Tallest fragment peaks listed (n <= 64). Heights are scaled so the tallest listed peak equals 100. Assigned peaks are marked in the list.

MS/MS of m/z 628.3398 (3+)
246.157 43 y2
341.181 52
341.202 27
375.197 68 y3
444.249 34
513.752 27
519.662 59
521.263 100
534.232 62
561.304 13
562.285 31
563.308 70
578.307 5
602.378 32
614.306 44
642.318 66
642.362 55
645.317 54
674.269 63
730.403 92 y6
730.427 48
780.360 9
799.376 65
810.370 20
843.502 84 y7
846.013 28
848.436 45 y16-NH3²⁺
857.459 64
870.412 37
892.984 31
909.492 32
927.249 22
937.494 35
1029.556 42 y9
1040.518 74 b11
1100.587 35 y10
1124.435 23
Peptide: VAAARDQAADALELLEAR
Confidence: 90%
Next best: none close
Share of listed intensity explained: 29% | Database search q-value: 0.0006 | Source protein: Pentacotripeptide-repeat region of PRORP domain-containing protein (CHLRE_09g412150v5, A0A2K3DFQ8) | Location: 536-553

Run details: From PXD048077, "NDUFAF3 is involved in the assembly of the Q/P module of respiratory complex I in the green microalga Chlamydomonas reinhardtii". The origin of the sample is Chlamydomonas reinhardtii. Sample conditions: material: purified mitochondria; extract: immunoprecipitation eluate. The digesting enzyme was trypsin. The mass spectrometer used for acquisition was Q Exactive.